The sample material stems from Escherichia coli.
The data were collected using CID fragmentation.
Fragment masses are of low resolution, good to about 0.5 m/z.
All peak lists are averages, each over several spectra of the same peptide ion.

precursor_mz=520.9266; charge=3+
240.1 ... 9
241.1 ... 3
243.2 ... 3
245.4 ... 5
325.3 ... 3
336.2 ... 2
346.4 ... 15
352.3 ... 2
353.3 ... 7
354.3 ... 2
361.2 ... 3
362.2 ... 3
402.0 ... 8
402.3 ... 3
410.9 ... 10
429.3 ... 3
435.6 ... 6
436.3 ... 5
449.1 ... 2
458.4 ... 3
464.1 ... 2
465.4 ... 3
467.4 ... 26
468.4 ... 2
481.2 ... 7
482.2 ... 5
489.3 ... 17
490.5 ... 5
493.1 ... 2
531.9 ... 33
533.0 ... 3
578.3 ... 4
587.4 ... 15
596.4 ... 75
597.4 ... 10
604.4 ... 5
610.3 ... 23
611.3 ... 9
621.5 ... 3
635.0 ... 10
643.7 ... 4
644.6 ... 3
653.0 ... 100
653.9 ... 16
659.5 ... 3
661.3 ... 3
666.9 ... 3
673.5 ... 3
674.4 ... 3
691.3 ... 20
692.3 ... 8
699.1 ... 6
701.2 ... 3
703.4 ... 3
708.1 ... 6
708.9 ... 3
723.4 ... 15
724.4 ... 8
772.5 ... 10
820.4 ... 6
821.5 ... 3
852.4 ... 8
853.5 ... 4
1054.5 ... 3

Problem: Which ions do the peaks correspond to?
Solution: 489.3 is y(3) +WRK, 604.4 is y(4) +D, 691.3 is y(5) +S, 346.4 is y(5)++, 820.4 is y(6) +E, 410.9 is y(6)++, 467.4 is y(7)++ +L, 531.9 is y(8)++ +E, 596.4 is y(9)++ +E, 653.0 is y(10)++ +L, 240.1 is b(2)-NH3, 481.2 is b(4)-H2O, 610.3 is b(5)-H2O, 723.4 is b(6)-H2O, 587.4 is y(9)-H2O++ or y(4)-NH3, 692.3 is y(5) isotope, 724.4 is b(6)-H2O isotope, 821.5 is y(6) isotope

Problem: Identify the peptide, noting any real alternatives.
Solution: QQLEELESDWRK, probability 0.99

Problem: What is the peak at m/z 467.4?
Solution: You are looking at y(7)++ at m/z 467.4, which corresponds to the last 7 residues (LESDWRK), charge 2+.